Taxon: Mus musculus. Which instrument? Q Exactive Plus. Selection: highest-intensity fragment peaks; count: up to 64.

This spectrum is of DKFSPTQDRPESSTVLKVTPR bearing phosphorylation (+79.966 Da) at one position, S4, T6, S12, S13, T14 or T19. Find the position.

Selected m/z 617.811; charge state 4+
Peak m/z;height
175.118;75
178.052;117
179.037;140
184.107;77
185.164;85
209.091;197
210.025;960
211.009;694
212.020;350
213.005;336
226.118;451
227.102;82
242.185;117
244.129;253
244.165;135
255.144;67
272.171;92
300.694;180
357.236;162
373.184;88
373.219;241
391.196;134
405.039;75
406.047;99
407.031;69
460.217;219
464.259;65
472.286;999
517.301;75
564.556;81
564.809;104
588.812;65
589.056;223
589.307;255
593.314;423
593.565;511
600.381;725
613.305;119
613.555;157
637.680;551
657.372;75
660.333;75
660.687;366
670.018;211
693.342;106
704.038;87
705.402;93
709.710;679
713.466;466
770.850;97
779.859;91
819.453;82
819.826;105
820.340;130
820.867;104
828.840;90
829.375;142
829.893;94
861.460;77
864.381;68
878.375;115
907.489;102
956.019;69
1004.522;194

What is seen for y17+++ at 637.680, y16++ at 907.489 and y17++ at 956.019 fits S4 and does not fit T6. A modification at S4 accounts for y17+++ at 637.680, y12++ at 657.372 and y16++ at 907.489, whereas one at S12 does not. ion(s): y17+++ at 637.680, y12++ at 657.372 and y16++ at 907.489 | fits: S4 | does not fit: S13. Modified at S4: DKFS[Phospho]PTQDRPESSTVLKVTPR.

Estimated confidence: 98%
Fragment assignments: 175.118 y1 | 272.171 y2 | 373.219 y3 | 472.286 y4 | 600.381 y5 | 300.694 y5++ | 713.466 y6 | 357.236 y6++ | 657.372 y12++ | 907.489 y16++ | 956.019 y17++ | 637.680 y17+++ | 693.342 y18+++ | 589.056 y20++++ | 244.129 b2 | 391.196 b3 | 828.840 b14++ | 878.375 b15++ | 255.144 y2-NH3 | 226.118 b2-H2O | 227.102 b2-NH3 | 373.184 b3-H2O | 460.217 b4-H3PO4 | 779.859 b14-H3PO4++ | 820.340 b14-NH3++ | 593.314 parent-H3PO4++++ | 613.305 parent-H2O++++ | 613.555 parent-NH3++++ | 242.185 internal LK | 589.307 y20++++ isotope | 593.565 parent-H3PO4++++ isotope